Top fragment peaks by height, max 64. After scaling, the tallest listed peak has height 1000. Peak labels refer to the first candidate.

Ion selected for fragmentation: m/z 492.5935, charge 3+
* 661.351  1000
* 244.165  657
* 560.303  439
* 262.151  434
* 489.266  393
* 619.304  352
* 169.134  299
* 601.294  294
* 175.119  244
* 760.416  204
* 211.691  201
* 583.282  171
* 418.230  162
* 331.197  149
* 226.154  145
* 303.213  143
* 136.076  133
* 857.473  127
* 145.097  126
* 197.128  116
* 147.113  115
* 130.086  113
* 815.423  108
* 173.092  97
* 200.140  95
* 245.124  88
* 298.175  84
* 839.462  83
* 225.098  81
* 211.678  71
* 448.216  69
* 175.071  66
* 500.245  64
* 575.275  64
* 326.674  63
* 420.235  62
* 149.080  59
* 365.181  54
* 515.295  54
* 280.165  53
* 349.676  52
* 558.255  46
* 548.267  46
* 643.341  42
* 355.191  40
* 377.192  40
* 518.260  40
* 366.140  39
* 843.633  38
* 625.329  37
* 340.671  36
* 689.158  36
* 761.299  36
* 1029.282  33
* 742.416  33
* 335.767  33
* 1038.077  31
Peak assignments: y1 +K (147.113), y2 +P (244.165), y3 +S (331.197), y4 +S (418.230), y5 +A (489.266), y6 +A (560.303), y7 +T (661.351), y8 +V (760.416), y9 +P (857.473), b2 +AK (200.140), b6 (518.260), b7 +T (619.304), b9 +PV (815.423), y1-NH3 (130.086), y2-H2O (226.154), y7-H2O (643.341), y9-H2O (839.462), y9-H2O^2+ (420.235), b6-H2O (500.245), b7-H2O (601.294), b8-H2O^2+ (349.676), int(TA-CO) (145.097), int(PV-CO) (169.134), int(TA) (173.092), int(SS) (175.071), int(PV) (197.128), int(TPV-H2O) (280.165), int(TPV) (298.175)
Proposed peptide: AKSSGSTPVTAASSPK
Posterior probability: 99%
Alternatives: none
Chemical formula: C61H106N18O24
From protein: Proliferation marker protein Ki-67 (Mki67, E9PVX6)

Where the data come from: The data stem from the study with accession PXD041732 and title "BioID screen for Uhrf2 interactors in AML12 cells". Taxon: Mus musculus. Sample details: strain: AML12; material: hepatocyte cell line cells; genotype: doxycycline-inducible Uhrf2-BioID; treatment: doxycycline + MG-132; dose: doxycycline 10 ug/ml, MG-132 5 uM; medium: DMEM, 10% FBS, 1% penicillin/streptomycin, 50 uM biotin; extract: streptavidin pull-down of biotinylated proteins. The peptides result from digestion with trypsin. The measurements were made on Q Exactive HF.